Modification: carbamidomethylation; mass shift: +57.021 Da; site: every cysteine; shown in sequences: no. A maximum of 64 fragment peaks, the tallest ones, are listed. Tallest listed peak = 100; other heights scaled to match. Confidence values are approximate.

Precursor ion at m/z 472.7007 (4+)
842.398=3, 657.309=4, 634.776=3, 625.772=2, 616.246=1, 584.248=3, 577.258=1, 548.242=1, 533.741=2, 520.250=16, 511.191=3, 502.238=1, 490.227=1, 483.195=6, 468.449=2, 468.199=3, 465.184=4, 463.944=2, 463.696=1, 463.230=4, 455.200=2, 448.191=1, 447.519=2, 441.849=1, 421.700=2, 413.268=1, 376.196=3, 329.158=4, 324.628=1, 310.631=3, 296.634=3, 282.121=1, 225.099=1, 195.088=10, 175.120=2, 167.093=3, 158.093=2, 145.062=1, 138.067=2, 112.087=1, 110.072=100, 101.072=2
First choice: HGSGSGHS[+27.9949]SSHGQHGSGSGR
Assignment confidence: 75%
Lower-ranked matches: HGSGSGHSS[+27.9949]SHGQHGSGSGR (prob. 10%)
Marked peaks for the first candidate:
- 110.072: immonium H
- 520.250: y6
- 195.088: b2
- 483.195: b6
- 463.230: y5
- 657.309: y7
- 465.184: b6-H2O
- 329.158: y7++
- 310.631: b7++
- 167.093: a2
- 468.199: prec-H2O++++
- 376.196: y4
- 634.776: y13++
- 842.398: y9
- 584.248: y19+++
- 468.449: prec-NH3++++
- 175.120: y1
- 158.093: y1-NH3
- 101.072: immonium Q
- 455.200: a6
- 421.700: y9++
- 533.741: y11++
- 625.772: y13-H2O++
- 282.121: b3
- 225.099: int. SH
- 616.246: b13++
- 490.227: y10++
- 577.258: y12++
- 145.062: int. GS
- 112.087: immonium R-NH3
- 502.238: y6-H2O

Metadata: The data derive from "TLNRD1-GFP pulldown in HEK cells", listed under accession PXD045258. The sample comes from Homo sapiens. Sample details: strain: HEK293T; material: cell lysate; genotype: transient expression of GFP; treatment: GFP bait (control); medium: DMEM with 10% fetal bovine serum; extract: GFP-Trap pulldown. The protease here was trypsin. Instrument used: Orbitrap Fusion Lumos. Fragmentation used: HCD.